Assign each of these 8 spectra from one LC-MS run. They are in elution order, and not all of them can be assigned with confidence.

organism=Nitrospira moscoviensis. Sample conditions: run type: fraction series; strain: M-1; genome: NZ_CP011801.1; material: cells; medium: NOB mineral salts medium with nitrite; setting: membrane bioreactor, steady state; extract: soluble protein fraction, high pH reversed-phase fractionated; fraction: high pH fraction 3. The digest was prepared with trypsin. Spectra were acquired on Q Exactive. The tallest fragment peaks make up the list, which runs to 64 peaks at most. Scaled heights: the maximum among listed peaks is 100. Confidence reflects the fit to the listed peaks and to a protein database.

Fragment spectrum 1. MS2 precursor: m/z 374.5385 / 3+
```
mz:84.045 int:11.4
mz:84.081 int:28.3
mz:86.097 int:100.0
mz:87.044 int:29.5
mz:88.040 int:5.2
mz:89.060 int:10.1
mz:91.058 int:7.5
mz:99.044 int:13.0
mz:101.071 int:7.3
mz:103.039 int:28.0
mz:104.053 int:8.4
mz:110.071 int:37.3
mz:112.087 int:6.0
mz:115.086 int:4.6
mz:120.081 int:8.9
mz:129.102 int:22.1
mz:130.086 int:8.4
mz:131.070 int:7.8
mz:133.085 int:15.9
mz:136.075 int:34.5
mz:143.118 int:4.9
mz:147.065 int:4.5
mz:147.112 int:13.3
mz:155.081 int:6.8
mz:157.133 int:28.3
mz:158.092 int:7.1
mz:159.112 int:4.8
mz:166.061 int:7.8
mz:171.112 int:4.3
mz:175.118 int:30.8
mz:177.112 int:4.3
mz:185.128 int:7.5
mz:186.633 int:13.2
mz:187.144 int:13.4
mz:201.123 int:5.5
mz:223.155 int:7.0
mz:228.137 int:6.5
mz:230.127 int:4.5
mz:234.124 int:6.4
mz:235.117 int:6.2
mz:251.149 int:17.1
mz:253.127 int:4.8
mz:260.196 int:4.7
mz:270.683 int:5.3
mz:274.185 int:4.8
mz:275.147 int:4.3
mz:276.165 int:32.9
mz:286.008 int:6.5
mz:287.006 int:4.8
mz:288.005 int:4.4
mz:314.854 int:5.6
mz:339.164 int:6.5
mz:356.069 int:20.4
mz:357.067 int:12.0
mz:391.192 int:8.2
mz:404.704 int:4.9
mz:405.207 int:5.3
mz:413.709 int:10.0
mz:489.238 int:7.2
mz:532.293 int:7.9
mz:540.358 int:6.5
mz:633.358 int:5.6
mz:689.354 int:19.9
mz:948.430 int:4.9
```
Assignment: no confident match

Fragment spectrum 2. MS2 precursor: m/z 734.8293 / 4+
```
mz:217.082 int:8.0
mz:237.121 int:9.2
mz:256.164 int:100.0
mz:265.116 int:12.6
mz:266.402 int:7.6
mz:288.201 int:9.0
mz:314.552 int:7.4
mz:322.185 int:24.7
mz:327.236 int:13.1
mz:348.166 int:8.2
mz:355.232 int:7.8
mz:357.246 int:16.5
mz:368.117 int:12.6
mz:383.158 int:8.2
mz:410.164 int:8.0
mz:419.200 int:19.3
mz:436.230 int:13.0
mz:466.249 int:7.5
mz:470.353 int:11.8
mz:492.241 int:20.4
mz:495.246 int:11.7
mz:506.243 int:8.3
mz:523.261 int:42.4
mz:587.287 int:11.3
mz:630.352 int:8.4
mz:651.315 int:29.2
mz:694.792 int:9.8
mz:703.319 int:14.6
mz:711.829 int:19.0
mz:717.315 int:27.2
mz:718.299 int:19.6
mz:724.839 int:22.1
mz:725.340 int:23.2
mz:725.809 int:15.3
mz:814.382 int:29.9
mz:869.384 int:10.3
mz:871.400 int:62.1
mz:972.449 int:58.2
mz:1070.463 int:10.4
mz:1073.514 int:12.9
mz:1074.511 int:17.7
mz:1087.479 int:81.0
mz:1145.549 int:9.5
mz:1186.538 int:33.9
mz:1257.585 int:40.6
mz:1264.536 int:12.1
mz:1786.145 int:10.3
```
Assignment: not identified

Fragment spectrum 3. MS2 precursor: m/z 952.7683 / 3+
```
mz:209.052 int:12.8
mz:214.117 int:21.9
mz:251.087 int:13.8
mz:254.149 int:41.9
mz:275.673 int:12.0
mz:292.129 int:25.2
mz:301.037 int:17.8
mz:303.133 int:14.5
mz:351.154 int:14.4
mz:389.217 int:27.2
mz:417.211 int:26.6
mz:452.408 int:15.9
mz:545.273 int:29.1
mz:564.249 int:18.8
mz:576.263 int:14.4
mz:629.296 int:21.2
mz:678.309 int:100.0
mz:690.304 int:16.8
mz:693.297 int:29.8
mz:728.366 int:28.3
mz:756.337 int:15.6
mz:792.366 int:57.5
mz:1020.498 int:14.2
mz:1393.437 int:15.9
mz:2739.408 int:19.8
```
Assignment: none found

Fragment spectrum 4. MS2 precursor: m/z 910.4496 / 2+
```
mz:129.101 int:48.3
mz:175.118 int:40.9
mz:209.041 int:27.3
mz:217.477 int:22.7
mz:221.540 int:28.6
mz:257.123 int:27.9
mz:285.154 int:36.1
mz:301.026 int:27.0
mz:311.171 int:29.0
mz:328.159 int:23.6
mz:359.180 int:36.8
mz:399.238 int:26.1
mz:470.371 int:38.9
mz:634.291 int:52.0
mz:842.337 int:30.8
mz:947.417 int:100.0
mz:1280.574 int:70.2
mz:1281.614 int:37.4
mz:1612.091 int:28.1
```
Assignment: no peptide assigned

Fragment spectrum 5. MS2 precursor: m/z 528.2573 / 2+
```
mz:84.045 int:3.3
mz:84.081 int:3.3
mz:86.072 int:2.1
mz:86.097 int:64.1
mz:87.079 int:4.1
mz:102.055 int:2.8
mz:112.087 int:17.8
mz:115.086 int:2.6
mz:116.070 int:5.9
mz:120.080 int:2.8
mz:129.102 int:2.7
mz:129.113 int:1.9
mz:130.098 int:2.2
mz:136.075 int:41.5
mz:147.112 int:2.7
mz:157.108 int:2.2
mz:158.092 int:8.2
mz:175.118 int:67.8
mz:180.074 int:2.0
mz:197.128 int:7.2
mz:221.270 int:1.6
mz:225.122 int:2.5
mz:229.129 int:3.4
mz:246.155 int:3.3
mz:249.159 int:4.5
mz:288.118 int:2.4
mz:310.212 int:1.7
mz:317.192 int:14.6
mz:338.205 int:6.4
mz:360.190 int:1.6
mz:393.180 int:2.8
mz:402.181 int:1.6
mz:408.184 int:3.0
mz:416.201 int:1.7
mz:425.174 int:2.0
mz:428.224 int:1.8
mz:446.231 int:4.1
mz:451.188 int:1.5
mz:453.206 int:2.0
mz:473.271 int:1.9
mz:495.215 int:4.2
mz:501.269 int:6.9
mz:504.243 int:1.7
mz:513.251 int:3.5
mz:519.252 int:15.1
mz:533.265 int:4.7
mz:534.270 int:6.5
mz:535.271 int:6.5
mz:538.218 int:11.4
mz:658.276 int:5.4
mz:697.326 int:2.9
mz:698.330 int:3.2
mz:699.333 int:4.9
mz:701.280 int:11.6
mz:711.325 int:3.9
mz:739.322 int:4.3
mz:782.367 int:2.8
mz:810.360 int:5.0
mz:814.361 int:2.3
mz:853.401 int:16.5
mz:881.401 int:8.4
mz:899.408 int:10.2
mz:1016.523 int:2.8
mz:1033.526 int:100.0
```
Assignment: unknown

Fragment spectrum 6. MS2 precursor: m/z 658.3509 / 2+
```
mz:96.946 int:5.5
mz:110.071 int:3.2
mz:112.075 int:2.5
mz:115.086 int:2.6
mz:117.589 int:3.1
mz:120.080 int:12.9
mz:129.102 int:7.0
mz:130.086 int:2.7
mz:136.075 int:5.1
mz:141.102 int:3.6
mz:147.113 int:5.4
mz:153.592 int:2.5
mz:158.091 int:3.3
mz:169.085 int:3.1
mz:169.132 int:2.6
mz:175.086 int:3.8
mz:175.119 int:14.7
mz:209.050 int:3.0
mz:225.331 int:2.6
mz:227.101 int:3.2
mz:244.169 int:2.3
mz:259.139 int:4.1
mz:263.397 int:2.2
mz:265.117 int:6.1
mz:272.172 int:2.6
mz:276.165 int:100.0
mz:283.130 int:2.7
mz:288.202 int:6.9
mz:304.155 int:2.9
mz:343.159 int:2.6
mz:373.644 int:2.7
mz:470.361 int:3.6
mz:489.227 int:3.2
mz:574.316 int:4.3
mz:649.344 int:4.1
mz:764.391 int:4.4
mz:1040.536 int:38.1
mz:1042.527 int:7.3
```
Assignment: unidentified

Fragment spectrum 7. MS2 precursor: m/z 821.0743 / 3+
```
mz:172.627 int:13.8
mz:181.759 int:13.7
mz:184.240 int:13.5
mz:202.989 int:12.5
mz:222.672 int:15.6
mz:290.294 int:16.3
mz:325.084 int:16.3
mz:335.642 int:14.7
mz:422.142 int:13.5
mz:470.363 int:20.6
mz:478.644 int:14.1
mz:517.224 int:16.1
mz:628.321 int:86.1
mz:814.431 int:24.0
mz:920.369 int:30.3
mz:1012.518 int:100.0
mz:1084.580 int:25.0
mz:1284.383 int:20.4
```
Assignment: not identified

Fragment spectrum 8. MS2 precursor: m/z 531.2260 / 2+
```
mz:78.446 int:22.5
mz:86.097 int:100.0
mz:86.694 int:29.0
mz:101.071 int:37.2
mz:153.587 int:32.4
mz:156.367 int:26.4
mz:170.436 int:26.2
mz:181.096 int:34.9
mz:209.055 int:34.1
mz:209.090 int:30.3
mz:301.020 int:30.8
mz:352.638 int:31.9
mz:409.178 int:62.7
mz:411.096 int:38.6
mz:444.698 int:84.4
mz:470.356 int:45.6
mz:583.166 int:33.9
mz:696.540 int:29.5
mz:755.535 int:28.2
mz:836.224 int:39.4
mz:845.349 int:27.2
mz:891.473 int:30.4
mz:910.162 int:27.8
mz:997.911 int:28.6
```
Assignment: no reliable match